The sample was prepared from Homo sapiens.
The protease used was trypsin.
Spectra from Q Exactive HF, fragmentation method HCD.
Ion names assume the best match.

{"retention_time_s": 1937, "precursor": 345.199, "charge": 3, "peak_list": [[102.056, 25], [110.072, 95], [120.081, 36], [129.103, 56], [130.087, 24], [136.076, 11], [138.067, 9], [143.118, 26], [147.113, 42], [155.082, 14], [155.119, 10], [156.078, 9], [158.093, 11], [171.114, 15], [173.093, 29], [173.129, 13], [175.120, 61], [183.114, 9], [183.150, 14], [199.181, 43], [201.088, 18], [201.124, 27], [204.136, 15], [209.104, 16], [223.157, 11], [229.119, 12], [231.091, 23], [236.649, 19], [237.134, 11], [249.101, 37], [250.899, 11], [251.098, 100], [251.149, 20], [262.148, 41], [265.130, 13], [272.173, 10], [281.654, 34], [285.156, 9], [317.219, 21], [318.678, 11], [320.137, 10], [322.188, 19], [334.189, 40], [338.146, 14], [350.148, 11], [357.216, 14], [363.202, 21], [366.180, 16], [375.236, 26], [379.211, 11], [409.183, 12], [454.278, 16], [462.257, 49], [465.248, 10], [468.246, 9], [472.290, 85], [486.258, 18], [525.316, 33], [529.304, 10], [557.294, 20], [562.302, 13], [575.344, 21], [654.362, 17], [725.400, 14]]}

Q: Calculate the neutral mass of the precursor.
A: Mass (neutral) 1032.575 Da, computed as (m/z − 1.00728) × 3.

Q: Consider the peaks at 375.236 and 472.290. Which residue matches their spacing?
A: The spacing of 97.054 matches proline (P), whose residue mass is 97.053.

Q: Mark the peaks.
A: y1 +R = 175.12 | y3 +IS = 375.24 | y4 +P = 472.29 | y4++ = 236.65 | b3 +PVH = 334.19 | b5 +ID = 562.30 | b5++ = 281.65 | y1-NH3 = 158.09 | y4-H2O = 454.28 | y5-H2O++ = 285.16 | int. HID = 366.18 | int. VHID = 465.25 | immonium H = 110.07

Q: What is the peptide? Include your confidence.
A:
#1 PVHIDPISR (98%)

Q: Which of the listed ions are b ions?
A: b3 and b5.